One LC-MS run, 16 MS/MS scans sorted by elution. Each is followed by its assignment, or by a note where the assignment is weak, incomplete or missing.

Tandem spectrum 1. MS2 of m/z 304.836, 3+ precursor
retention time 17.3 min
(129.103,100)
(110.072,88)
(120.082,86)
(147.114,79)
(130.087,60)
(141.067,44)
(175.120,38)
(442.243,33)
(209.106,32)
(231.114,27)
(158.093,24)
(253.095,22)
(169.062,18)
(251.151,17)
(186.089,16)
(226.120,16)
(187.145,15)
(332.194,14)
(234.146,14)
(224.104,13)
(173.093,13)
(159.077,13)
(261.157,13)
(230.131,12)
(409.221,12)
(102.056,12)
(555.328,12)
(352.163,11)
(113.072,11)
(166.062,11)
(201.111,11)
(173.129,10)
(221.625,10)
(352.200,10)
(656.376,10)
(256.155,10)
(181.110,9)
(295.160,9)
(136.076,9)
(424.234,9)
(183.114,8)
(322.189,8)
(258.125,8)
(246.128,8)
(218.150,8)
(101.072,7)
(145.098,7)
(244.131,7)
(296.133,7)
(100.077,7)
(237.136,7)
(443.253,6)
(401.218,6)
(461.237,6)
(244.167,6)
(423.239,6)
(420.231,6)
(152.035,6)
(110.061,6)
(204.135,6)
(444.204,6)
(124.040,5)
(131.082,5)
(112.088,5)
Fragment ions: 147.11 [y1 +K], 234.15 [y2 +S], 442.24 [y4 +HA], 221.63 [y4 2+], 555.33 [y5 +I], 656.38 [y6 +T], 186.09 [b2 +AN], 129.10 [y1-H2O], 130.09 [y1-NH3], 424.23 [y4-H2O], 169.06 [b2-NH3], 158.09 [a2], 322.19 [int(IHA)], 352.20 [int(TIH)], 409.22 [int(IHAS)], 423.24 [int(ATIH)], 110.07 [Imm-H]
Call: ANATIHASK
Assignment confidence: high, 99%
Calculated mass: 911.4825 Da
Source protein: J domain-containing protein (CAALFM_C405810WA, Q5A441)
Observed mass: 911.486 Da
Stretches of unproven order: A1-N2, H6-A7

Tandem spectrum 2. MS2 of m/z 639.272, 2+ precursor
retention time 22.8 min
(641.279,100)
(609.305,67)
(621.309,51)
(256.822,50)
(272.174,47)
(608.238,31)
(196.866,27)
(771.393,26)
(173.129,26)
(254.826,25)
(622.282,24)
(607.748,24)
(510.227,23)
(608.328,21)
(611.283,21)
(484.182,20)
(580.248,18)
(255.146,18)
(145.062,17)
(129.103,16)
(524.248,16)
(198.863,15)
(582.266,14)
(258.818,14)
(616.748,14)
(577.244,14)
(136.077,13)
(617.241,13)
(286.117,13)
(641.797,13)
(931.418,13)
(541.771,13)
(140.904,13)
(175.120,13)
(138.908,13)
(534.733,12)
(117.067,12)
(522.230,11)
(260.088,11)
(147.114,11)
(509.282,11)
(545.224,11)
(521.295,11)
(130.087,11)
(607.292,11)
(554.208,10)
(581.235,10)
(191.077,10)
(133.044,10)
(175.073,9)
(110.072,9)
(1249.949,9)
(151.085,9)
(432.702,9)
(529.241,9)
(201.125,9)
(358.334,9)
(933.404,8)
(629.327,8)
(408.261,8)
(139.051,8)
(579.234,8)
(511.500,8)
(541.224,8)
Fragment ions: 147.11 [y1 +K], 521.30 [y5], 608.33 [y6 +S], 771.39 [y7 +Y], 931.42 [y8 +C[Carbamidomethyl]], 145.06 [b2 +SG], 260.09 [b3 +D], 129.10 [y1-H2O], 130.09 [y1-NH3], 117.07 [a2], 133.04 [Imm-C(cam)], 136.08 [Imm-Y]
Call: SGDSC[Carbamidomethyl]YSSSTVK
Assignment confidence: fairly high, 90%
Calculated mass: 1276.5241 Da
Observed mass: 1276.529 Da
Stretches of unproven order: S1-G2, S8-V11

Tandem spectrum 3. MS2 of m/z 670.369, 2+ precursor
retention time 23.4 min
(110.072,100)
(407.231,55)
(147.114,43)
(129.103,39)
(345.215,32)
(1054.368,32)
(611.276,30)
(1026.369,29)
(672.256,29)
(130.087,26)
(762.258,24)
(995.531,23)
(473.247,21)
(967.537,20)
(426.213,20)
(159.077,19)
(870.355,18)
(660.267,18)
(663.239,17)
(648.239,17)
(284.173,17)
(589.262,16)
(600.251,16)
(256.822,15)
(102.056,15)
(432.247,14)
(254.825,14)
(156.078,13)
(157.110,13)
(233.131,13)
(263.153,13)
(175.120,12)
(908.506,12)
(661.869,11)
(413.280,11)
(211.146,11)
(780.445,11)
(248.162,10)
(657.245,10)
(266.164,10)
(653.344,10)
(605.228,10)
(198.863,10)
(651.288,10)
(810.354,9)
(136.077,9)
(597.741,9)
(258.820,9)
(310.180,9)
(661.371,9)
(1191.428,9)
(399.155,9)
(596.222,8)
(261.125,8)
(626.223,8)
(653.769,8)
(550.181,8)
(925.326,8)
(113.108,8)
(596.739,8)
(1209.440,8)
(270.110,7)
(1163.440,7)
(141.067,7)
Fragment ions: 147.11 [y1 +K], 248.16 [y2 +T], 345.22 [y3 +P], 432.25 [y4 +S], 780.45 [b8], 908.51 [b9 +Q], 995.53 [b10 +S], 129.10 [y1-H2O], 130.09 [y1-NH3], 967.54 [a10], 661.37 [precursor-H2O 2+], 661.87 [precursor-NH3 2+]
Call: RPVTPSAAQSPTK
Assignment confidence: fairly high, 90%
Calculated mass: 1338.7256 Da
Source protein: Eisosome protein 1 (EIS1, A0A1D8PJ10)
Observed mass: 1338.723 Da
Stretches of unproven order: R1-A8

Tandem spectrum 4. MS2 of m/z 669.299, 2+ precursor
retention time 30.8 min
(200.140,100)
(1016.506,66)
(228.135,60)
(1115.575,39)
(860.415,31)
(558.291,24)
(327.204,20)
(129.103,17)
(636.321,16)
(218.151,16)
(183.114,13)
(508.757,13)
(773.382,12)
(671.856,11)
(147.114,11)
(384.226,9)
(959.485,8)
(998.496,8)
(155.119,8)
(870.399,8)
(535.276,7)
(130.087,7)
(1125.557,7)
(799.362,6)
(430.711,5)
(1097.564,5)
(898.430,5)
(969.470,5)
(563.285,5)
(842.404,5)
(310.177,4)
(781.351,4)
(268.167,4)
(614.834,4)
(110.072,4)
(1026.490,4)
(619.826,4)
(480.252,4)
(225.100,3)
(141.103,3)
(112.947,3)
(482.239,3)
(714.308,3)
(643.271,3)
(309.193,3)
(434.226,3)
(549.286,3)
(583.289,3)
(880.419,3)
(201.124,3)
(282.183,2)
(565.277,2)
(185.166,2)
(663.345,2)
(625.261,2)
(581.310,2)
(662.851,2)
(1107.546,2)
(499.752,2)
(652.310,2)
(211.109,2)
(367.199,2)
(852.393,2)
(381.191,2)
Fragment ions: 147.11 [y1 +K], 799.36 [b7], 129.10 [y1-H2O], 130.09 [y1-NH3], 211.11 [b2-H2O], 781.35 [b7-H2O], 201.12 [a2]
Call: LDNTEEPDYNK
Assignment confidence: low, 60%
Competing matches: none of these [low, 40%]
Observed mass: 1336.583 Da

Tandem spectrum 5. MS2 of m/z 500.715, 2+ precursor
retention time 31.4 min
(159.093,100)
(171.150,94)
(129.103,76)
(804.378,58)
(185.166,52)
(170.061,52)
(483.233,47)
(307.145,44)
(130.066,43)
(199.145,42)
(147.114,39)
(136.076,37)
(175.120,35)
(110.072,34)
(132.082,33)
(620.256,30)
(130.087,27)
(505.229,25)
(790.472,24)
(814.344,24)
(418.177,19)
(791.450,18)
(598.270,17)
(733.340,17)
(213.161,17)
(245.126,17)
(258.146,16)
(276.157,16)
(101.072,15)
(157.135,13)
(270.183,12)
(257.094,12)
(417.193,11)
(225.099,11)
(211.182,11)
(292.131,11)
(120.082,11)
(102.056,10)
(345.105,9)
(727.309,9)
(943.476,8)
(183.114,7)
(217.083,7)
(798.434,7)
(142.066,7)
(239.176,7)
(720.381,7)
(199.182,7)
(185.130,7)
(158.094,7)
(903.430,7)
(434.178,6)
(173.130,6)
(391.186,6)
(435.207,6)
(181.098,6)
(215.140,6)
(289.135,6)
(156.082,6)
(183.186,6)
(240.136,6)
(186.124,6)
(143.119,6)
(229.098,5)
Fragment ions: 147.11 [y1 +K], 307.15 [y2 +C[Carbamidomethyl]], 435.21 [y3 +Q], 598.27 [y4 +Y], 727.31 [y5 +E], 814.34 [y6 +S], 129.10 [y1-H2O], 130.09 [y1-NH3], 289.14 [y2-H2O], 417.19 [y3-H2O], 418.18 [y3-NH3], 101.07 [Imm-Q], 102.06 [Imm-E], 136.08 [Imm-Y], 159.09 [Imm-W]
Call: WSEYQC[Carbamidomethyl]K
Assignment confidence: high, 99%
Calculated mass: 999.4120 Da
Source protein: Ferrochelatase (HEM15, Q59U72)
Observed mass: 999.415 Da
Stretches of unproven order: none

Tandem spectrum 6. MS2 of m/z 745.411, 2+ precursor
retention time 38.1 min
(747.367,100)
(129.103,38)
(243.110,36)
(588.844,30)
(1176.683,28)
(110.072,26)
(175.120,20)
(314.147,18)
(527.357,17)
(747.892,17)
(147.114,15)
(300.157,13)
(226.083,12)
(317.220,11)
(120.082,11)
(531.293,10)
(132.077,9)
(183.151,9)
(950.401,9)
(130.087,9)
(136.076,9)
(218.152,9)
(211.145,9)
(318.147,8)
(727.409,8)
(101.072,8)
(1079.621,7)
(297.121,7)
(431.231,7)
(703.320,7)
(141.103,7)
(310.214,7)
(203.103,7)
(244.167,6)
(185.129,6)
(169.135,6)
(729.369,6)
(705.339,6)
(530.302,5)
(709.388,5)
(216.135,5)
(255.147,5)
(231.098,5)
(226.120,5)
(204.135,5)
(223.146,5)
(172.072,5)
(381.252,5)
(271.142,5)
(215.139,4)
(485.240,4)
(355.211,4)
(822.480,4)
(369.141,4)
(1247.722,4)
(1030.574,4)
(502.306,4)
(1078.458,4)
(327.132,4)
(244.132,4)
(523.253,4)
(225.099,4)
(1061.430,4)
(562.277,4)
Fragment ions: 147.11 [y1 +K], 218.15 [y2 +A], 355.21 [y3 +H], 1079.62 [y10], 1176.68 [y11 +P], 588.84 [y11 2+], 1247.72 [y12 +A], 243.11 [b2 +NQ], 314.15 [b3 +A], 129.10 [y1-H2O], 130.09 [y1-NH3], 225.10 [b2-H2O], 226.08 [b2-NH3], 297.12 [b3-NH3], 705.34 [b7-H2O], 101.07 [Imm-Q], 110.07 [Imm-H]
Call: NQAPPQSTVVLHAK
Assignment confidence: fairly high, 90%
Calculated mass: 1488.8049 Da
Source protein: Thioesterase domain-containing protein (CAALFM_C205170WA, Q59ZH1)
Observed mass: 1488.807 Da
Stretches of unproven order: N1-Q2, P5-L11

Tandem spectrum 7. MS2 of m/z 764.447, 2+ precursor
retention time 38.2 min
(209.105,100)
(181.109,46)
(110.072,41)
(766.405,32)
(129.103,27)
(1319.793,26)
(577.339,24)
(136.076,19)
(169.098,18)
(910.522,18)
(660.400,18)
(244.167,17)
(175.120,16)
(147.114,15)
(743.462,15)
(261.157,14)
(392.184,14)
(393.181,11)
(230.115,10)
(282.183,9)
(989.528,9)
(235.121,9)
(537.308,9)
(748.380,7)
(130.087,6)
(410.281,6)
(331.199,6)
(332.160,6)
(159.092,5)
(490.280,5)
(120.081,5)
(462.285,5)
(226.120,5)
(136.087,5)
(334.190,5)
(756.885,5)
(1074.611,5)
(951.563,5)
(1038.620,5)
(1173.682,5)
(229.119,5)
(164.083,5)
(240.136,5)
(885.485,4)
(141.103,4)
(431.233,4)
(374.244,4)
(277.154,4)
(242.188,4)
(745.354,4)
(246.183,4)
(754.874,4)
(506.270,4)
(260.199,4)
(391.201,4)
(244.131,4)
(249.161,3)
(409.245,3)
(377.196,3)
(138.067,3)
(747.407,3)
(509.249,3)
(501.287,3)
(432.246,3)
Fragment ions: 147.11 [y1 +K], 246.18 [y2 +V], 409.25 [y3 +Y], 577.34 [y5 +PA], 910.52 [y8 +PHV], 1038.62 [y9 +K], 1319.79 [y12 +PAI], 660.40 [y12 2+], 209.11 [b2 +HA], 377.20 [b4 +PA], 490.28 [b5 +I], 951.56 [b9], 129.10 [y1-H2O], 130.09 [y1-NH3], 181.11 [a2], 462.29 [a5], 141.10 [int(AP-CO)], 169.10 [int(AP)], 235.12 [int(PH)], 240.14 [int(APA)], 242.19 [int(IK)], 282.18 [int(PAI)], 334.19 [int(PHV)], 410.28 [int(PAIK)], 431.23 [int(VPAY)], 110.07 [Imm-H], 136.08 [Imm-Y]
Call: HAPAIKPHVPAYVK
Assignment confidence: high, 99%
Calculated mass: 1526.8722 Da
Source protein: Uncharacterized protein (CAALFM_C208900WA, A0A1D8PIC2)
Observed mass: 1526.879 Da
Stretches of unproven order: H1-A2, P3-A4, P7-V9, P10-A11

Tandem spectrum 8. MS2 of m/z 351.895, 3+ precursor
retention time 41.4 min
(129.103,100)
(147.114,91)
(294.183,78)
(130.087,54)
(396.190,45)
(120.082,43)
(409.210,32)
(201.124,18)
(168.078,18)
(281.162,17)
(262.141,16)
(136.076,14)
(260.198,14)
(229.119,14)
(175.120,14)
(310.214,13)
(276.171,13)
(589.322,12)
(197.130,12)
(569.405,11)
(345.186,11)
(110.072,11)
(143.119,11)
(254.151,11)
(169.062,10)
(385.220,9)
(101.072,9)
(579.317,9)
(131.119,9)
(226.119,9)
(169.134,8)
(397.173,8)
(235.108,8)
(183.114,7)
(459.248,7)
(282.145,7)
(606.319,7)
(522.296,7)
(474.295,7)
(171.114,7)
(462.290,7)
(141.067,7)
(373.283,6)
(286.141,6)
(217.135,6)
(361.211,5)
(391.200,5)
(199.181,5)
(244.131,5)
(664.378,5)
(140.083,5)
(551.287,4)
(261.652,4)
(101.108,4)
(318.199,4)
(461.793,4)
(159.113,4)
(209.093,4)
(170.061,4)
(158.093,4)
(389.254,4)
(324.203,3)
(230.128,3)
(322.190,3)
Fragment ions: 147.11 [y1 +K], 260.20 [y2 +L], 373.28 [y3 +L], 569.41 [y5 +PV], 129.10 [y1-H2O], 130.09 [y1-NH3], 461.79 [y8-H2O 2+], 462.29 [y8-NH3 2+], 664.38 [b6-NH3], 310.21 [int(PVL)], 101.07 [Imm-Q], 101.11 [Imm-K]
Call: LQDKPVLLK
Assignment confidence: fairly high, 90%
Calculated mass: 1052.6594 Da
Source protein: Slk19p (KER1, Q5ADT0)
Observed mass: 1052.663 Da
Stretches of unproven order: L1-K4, P5-V6

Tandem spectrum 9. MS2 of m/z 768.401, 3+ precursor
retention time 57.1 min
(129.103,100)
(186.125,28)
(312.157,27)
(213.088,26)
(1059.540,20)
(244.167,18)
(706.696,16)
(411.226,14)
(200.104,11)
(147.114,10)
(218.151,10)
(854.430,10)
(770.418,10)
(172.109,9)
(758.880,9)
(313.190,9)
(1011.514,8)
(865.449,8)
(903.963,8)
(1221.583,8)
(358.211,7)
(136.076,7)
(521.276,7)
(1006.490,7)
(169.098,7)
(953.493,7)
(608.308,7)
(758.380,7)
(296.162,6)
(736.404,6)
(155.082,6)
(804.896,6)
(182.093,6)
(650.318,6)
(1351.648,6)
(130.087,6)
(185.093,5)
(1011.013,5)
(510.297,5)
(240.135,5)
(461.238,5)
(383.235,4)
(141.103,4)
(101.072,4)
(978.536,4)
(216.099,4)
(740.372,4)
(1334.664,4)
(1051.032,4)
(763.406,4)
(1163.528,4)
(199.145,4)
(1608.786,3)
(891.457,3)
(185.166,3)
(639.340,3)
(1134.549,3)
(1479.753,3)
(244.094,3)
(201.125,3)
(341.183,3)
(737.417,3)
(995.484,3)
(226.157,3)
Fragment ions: 147.11 [y1 +K], 218.15 [y2 +A], 461.24 [y4 +NE], 608.31 [y5 +F], 736.40 [y6 +K], 865.45 [y7 +E], 978.54 [y8 +I], 1351.65 [y11 +DEE], 1479.75 [y12 +K], 740.37 [y12 2+], 1608.79 [y13 +E], 804.90 [y13 2+], 854.43 [y14 2+ +V], 903.96 [y15 2+ +V], 953.49 [y16 2+ +V], 1011.01 [y17 2+ +D], 1059.54 [y18 2+ +P], 706.70 [y18 3+], 186.13 [b2 +GK], 129.10 [y1-H2O], 130.09 [y1-NH3], 201.13 [y2-NH3], 1051.03 [y18-NH3 2+], 169.10 [b2-NH3], 240.14 [b5-H2O 2+], 312.16 [int(PDV)], 341.18 [int(KPD)], 411.23 [int(PDVV)], 510.30 [int(PDVVV)], 639.34 [int(PDVVVE)], 1011.51 [y17 2+ 13C]
Call: GKPDVVVEKDEEIEKFNEAK
Assignment confidence: high, 99%
Calculated mass: 2302.1693 Da
Source protein: Acetyl-CoA acetyltransferase (ERG10, A0A1D8PH52)
Observed mass: 2302.181 Da
Stretches of unproven order: G1-K2, D10-E12, N17-E18
Apparently also in the isolation window: QALSQDQLEYNPK (2+, m/z 767.38): 200.10 [b2], 244.17 [y2], 313.19 [b3], 358.21 [y3], 521.28 [y4], 650.32 [y5], 763.41 [y6], 891.46 [y7], 1006.49 [y8], 1134.55 [y9], 1221.58 [y10], 1334.66 [y11]

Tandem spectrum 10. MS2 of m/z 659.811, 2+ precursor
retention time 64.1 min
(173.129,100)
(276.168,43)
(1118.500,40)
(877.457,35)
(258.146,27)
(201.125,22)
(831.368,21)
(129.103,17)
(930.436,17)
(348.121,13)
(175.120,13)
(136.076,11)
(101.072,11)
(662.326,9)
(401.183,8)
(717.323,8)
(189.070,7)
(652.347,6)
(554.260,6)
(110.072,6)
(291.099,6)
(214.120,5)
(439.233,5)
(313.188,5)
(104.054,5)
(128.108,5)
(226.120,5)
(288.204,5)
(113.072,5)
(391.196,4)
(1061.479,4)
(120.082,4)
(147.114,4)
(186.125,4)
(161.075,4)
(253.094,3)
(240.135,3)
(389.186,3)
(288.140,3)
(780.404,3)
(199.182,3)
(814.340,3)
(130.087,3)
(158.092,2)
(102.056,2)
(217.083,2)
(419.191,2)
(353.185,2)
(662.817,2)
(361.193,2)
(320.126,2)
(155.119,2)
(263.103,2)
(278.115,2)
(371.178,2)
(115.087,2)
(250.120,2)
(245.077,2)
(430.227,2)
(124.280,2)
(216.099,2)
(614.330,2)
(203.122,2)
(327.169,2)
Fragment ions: 175.12 [y1 +R], 276.17 [y2 +T], 391.20 [y3 +D], 554.26 [y4 +Y], 717.32 [y5 +Y], 831.37 [y6 +N], 930.44 [y7 +V], 1061.48 [y8 +M], 1118.50 [y9 +G], 201.13 [b2 +TV], 258.15 [b3 +G], 389.19 [b4 +M], 158.09 [y1-NH3], 814.34 [y6-NH3], 240.14 [b3-H2O], 371.18 [b4-H2O], 173.13 [a2], 361.19 [a4], 161.08 [int(GM-CO)], 186.13 [int(VN-CO)], 189.07 [int(GM)], 214.12 [int(VN)], 217.08 [int(DT)], 250.12 [int(NY-CO)], 278.12 [int(NY)], 288.14 [int(VGM)], 104.05 [Imm-M], 136.08 [Imm-Y]
Call: TVGMVNYYDTR
Assignment confidence: high, 99%
Calculated mass: 1317.6023 Da
Source protein: M-AAA protease subunit (CAALFM_C200700WA, Q5AD10)
Observed mass: 1317.607 Da
Stretches of unproven order: T1-V2

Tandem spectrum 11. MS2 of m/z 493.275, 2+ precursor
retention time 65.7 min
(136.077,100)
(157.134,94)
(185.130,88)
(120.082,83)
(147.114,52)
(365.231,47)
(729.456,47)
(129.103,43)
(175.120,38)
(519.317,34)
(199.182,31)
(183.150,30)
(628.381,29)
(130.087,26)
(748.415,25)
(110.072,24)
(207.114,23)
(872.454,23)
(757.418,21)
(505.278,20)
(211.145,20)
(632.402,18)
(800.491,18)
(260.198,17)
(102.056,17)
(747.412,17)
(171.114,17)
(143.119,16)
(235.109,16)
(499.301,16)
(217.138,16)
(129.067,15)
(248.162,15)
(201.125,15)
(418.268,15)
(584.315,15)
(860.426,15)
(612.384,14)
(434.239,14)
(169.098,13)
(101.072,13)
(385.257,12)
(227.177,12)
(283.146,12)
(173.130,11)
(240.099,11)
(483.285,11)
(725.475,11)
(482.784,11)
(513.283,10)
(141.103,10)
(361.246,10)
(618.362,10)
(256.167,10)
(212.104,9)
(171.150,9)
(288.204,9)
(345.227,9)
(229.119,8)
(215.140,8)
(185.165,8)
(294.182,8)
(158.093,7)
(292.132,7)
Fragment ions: 147.11 [y1 +K], 248.16 [y2 +T], 361.25 [y3 +I], 872.45 [y8], 171.11 [b2 +IG], 129.10 [y1-H2O], 130.09 [y1-NH3], 143.12 [a2], 292.13 [int(SGF)], 120.08 [Imm-F], 136.08 [Imm-Y]
Call: IGSGFYITK
Assignment confidence: high, 99%
Calculated mass: 984.5280 Da
Source protein: asparaginase (CAALFM_CR10170CA, A0A1D8PU58)
Observed mass: 984.535 Da
Stretches of unproven order: S3-Y6
Apparently also in the isolation window: ALAPITGTLK (2+, m/z 492.81): 185.13 [b2], 256.17 [b3], 260.20 [y2], 418.27 [y4], 519.32 [y5], 632.40 [y6], 729.46 [y7], 800.49 [y8]

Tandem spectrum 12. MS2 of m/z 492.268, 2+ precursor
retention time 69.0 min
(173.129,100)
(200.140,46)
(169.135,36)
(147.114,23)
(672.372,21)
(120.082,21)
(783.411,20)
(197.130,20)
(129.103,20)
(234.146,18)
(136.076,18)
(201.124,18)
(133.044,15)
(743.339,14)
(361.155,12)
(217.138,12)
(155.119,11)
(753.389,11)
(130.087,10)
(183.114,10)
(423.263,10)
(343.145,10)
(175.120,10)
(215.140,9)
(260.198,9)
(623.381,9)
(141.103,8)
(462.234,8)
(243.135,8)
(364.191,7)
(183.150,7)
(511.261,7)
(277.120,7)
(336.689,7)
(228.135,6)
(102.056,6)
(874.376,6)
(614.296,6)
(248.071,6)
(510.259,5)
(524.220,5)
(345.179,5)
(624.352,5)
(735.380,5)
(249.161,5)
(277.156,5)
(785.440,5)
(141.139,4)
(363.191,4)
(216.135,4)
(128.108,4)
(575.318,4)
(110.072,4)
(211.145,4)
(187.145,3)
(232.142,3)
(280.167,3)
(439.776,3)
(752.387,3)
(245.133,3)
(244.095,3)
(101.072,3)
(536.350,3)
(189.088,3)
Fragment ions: 147.11 [y1 +K], 260.20 [y2 +L], 423.26 [y3 +Y], 536.35 [y4 +I], 623.38 [y5 +S], 783.41 [y6 +C[Carbamidomethyl]], 201.12 [b2 +SL], 361.16 [b3 +C[Carbamidomethyl]], 129.10 [y1-H2O], 130.09 [y1-NH3], 183.11 [b2-H2O], 343.15 [b3-H2O], 173.13 [a2], 364.19 [int(SIY)], 524.22 [int(C[Carbamidomethyl]SIY)], 133.04 [Imm-C(cam)], 136.08 [Imm-Y]
Call: SLC[Carbamidomethyl]SIYLK
Assignment confidence: high, 99%
Calculated mass: 982.5158 Da
Source protein: Phospholipid/glycerol acyltransferase domain-containing protein (CAALFM_C209070CA, A0A1D8PIC6)
Observed mass: 982.521 Da
Stretches of unproven order: S1-L2

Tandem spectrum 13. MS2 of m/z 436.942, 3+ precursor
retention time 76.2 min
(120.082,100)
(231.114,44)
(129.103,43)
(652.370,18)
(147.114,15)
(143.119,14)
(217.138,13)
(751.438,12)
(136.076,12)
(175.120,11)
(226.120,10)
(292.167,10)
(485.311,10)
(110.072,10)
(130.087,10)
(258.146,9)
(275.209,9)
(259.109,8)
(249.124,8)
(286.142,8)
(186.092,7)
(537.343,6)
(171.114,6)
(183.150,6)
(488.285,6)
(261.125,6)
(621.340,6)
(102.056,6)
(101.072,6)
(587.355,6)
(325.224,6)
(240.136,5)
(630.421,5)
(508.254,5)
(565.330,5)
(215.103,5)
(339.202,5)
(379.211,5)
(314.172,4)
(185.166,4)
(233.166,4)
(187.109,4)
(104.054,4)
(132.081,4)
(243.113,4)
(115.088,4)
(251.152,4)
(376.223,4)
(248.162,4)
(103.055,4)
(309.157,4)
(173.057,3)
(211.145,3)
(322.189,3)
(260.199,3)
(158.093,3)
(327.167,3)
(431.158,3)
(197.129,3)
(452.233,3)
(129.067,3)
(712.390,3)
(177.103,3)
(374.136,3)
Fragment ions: 147.11 [y1 +K], 485.31 [y4 +PLQ], 129.10 [y1-H2O], 130.09 [y1-NH3], 258.15 [y2-NH3], 217.14 [a2], 339.20 [int(PQI)], 101.07 [Imm-Q], 120.08 [Imm-F]
Call: FPQIKPIPLQK
Assignment confidence: low, 55%
Competing matches: none of these [low, 45%]
Observed mass: 1307.804 Da

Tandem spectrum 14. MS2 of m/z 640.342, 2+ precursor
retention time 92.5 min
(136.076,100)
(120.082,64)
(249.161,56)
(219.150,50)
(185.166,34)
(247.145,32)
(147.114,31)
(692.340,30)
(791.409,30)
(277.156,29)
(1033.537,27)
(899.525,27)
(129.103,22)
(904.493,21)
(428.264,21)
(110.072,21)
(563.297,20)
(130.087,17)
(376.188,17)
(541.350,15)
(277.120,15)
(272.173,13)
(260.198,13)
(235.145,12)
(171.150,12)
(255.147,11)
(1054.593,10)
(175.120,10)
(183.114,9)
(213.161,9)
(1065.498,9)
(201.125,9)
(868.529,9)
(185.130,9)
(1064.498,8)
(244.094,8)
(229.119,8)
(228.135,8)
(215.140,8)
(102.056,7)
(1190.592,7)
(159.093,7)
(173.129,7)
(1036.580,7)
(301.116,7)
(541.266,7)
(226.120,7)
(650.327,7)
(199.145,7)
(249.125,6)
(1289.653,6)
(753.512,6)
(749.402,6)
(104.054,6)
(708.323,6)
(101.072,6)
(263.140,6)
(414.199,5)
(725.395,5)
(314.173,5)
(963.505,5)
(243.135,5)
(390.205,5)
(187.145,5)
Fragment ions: 175.12 [y1 +R], 272.17 [y2 +P], 563.30 [y4 +YQ], 692.34 [y5 +E], 791.41 [y6 +V], 904.49 [y7 +L], 1033.54 [y8 +E], 247.15 [b2 +VF], 376.19 [b3 +E], 255.15 [y2-NH3], 219.15 [a2], 185.17 [int(LV-CO)], 201.13 [int(VE-CO)], 213.16 [int(LV)], 215.14 [int(EL-CO)], 226.12 [int(QP)], 229.12 [int(VE)], 243.14 [int(EL)], 249.13 [int(FE-CO)], 277.12 [int(FE)], 390.21 [int(FEL)], 101.07 [Imm-Q], 102.06 [Imm-E], 120.08 [Imm-F], 136.08 [Imm-Y]
Call: VFELVEYQPR
Assignment confidence: high, 99%
Calculated mass: 1278.6608 Da
Observed mass: 1278.669 Da
Stretches of unproven order: V1-F2, Y7-Q8

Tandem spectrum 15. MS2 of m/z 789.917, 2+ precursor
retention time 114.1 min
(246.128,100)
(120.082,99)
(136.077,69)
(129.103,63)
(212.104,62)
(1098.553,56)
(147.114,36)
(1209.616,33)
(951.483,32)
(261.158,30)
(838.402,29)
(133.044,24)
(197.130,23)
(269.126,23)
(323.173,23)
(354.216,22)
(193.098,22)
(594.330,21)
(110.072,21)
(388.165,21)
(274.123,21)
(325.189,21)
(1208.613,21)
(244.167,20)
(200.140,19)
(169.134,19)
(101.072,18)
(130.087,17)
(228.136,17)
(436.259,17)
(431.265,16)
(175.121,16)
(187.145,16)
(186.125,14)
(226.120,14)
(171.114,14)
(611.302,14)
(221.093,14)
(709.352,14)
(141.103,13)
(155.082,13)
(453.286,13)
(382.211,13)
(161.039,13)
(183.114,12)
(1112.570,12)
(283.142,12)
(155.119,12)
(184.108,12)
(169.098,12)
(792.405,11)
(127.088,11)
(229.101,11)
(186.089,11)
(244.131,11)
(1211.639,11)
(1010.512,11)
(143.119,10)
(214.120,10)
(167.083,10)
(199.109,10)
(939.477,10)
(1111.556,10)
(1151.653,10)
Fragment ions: 147.11 [y1 +K], 261.16 [y2 +N], 431.27 [y4 +GL], 594.33 [y5 +Y], 709.35 [y6 +D], 838.40 [y7 +E], 951.48 [y8 +I], 1098.55 [y9 +F], 1211.64 [y10 +I], 130.09 [y1-NH3], 244.13 [y2-NH3], 129.10 [a2], 269.13 [int(GPN)], 325.19 [int(PNI)], 382.21 [int(GPNI)], 120.08 [Imm-F], 136.08 [Imm-Y]
Call: VGPNIFIEDYGLNK
Assignment confidence: high, 99%
Calculated mass: 1577.8090 Da
Source protein: Ribosome assembly protein 1 (RIA1, Q59WB7)
Observed mass: 1577.819 Da
Stretches of unproven order: V1-N4, G11-L12
Apparently also in the isolation window: GYFPTATNIWYSR (2+, m/z 788.39): 175.12 [y1], 221.09 [b2], 611.30 [y4], 939.48 [y7], 1010.51 [y8], 1111.56 [y9], 1208.61 [y10]

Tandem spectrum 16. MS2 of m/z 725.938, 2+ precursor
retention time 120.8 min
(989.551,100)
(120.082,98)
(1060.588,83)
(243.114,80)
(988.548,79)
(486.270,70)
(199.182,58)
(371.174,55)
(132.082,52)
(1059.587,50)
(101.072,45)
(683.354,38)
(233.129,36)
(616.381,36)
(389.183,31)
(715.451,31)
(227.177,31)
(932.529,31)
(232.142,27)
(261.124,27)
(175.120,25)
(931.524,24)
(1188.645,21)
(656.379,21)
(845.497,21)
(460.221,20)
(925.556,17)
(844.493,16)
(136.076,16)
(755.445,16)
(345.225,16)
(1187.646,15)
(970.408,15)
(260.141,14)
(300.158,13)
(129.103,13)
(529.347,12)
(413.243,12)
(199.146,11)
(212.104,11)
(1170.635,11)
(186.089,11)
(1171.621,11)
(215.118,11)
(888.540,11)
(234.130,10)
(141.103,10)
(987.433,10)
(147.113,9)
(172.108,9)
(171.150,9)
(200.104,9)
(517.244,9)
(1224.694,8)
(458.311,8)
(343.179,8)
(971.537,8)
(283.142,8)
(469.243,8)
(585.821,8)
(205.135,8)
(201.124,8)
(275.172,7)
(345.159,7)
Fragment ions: 147.11 [y1 +K], 275.17 [y3 +AG], 486.27 [y5 +PN], 656.38 [y7 +GL], 755.45 [y8 +V], 925.56 [y10 +GL], 1224.69 [y13 +ADL], 227.18 [b2 +LI], 413.24 [b4 +AD], 129.10 [y1-H2O], 469.24 [y5-NH3], 199.18 [a2]
Call: LIADLGLVGLPNAGK
Assignment confidence: high, 99%
Calculated mass: 1449.8555 Da
Source protein: GTPase (MTG2, Q59PR1)
Observed mass: 1449.861 Da
Stretches of unproven order: A3-D4, G6-L7, G9-L10, P11-N12, A13-G14

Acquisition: The sample comes from Candida albicans. The sample: material: isolated mitochondria; extract: FASP trypsin digest. Enzyme: trypsin. Data were collected with HCD fragmentation on LTQ Orbitrap Elite.